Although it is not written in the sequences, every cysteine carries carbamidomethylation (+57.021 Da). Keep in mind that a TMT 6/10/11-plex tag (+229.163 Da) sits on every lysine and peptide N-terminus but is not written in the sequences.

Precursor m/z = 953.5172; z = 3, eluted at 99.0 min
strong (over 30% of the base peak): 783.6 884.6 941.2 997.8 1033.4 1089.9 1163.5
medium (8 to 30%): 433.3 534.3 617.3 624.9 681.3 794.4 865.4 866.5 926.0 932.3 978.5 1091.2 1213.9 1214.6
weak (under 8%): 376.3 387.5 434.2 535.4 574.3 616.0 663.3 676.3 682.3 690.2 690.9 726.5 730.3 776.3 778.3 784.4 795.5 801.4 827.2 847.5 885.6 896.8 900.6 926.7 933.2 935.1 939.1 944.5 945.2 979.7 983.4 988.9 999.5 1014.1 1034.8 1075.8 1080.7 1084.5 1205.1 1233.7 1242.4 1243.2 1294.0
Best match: KADCTITMADSDLLALM(+15.99)TGK, confident
Modified residues: oxidation on M17
Calculated monoisotopic mass: 2857.5208 Da
Error: +3.1 ppm
Backbone bonds with an ion: 11 of 19
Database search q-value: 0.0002
Protein match: Sterol carrier protein 2 (Scp2, P32020)
Taxon: Mus musculus
Residues the ladder does not order: K1-I6, M8-D10, S11-D12
Marked peaks: y1 = 376.3; y2 = 433.3; y3 = 534.3; y4 = 681.3; y5 = 794.4; y6 = 865.4; y7 = 978.5; b6^2+ = 574.3; b7^2+ = 624.9; b10^2+ = 783.6; b12^2+ = 884.6; b13^2+ = 941.2; b14^2+ = 997.8; b15^2+ = 1033.4; b16^2+ = 1089.9; b17^2+ = 1163.5; b18^2+ = 1213.9; y4-H2O = 663.3; b13-H2O^2+ or b13-NH3^2+ = 932.3; y3 M+1 = 535.4; y4 M+1 = 682.3; y5 M+1 = 795.5; y6 M+1 = 866.5; y7 M+1 = 979.7

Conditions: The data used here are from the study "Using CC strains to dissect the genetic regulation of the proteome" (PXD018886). In terms of species, the sample is from Mus musculus. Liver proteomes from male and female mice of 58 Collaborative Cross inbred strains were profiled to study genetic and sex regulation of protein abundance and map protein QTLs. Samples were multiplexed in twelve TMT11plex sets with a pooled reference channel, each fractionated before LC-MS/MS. Conditions of this sample: material: liver; strain: Collaborative Cross inbred strains (mixed); mixed: 10 Collaborative Cross mice of both sexes plus pooled reference channel. The enzyme used for digestion was trypsin. Fragmentation was carried out by CID, with Orbitrap Fusion Lumos as the instrument. Expect fragment mass errors of up to 0.5 m/z.